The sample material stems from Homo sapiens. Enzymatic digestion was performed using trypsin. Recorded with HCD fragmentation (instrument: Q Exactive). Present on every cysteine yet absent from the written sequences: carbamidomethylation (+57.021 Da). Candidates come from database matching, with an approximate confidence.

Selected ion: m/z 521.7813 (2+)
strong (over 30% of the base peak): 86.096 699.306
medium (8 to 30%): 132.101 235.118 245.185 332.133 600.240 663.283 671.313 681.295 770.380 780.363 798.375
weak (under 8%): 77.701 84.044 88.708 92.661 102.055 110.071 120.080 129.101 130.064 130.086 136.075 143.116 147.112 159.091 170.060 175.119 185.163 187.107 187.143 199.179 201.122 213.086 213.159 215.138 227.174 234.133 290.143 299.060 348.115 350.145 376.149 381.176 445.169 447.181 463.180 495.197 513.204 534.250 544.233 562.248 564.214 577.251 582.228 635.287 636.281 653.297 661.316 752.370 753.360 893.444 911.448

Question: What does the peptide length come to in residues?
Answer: Length: 9 residues.

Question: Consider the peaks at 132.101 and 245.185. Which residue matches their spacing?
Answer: Subtraction gives 113.084, which matches the residue mass of leucine or isoleucine (L/I) (113.084).

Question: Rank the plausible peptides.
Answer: HPDYSVVLL
Reliability: firm

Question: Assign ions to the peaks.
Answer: [(132.101, "y1"), (245.185, "y2"), (235.118, "b2"), (350.145, "b3"), (513.204, "b4"), (600.240, "b5"), (699.306, "b6"), (798.375, "b7"), (227.174, "y2-18"), (332.133, "b3-18"), (495.197, "b4-18"), (582.228, "b5-18"), (681.295, "b6-18"), (780.363, "b7-18"), (893.444, "b8-18"), (671.313, "a6"), (770.380, "a7"), (185.163, "int(VL-28)"), (187.107, "int(SV)"), (213.086, "int(PD)"), (213.159, "int(VL)"), (376.149, "int(PDY)"), (463.180, "int(PDYS)"), (562.248, "int(PDYSV)"), (661.316, "int(PDYSVV)"), (86.096, "imm(L/I)"), (110.071, "imm(H)"), (136.075, "imm(Y)")]

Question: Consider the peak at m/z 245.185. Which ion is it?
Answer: Ion y2 is the peak at m/z 245.185: the last 2 residues (LL), charge 1+.